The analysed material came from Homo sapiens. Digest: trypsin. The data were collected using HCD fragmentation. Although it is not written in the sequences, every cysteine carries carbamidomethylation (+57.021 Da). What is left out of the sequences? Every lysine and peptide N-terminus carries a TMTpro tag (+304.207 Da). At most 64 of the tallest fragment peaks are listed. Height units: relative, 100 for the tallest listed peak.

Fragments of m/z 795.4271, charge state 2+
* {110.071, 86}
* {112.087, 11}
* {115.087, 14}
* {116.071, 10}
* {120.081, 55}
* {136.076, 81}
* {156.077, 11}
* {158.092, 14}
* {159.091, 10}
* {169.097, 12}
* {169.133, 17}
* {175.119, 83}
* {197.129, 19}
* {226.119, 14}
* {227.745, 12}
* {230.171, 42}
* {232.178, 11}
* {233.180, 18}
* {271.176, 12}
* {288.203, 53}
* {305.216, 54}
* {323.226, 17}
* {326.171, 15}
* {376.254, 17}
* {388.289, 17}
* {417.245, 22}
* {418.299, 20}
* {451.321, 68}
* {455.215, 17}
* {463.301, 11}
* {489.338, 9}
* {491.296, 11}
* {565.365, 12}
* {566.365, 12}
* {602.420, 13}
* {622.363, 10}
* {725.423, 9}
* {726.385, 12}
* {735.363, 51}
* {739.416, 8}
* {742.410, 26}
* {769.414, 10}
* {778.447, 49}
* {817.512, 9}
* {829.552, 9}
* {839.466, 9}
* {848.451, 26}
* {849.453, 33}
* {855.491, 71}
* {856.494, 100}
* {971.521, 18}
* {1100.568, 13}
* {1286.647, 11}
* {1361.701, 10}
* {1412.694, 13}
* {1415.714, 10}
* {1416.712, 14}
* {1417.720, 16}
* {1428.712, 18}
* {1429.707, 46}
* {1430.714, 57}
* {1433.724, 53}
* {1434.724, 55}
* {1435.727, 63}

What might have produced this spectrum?
WEDIPVEELR (confidence 99%)

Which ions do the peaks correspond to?
175.119 y1, 855.491 y7, 305.216 intact tag, 288.203 y2, 735.363 b3, 848.451 b4, 742.410 y6, 417.245 y3, 455.215 int(EDIP), 326.171 int(DIP), 158.092 y1-NH3, 271.176 y2-NH3, 463.301 a1, 112.087 Imm-R-NH3, 491.296 b1, 159.091 Imm-W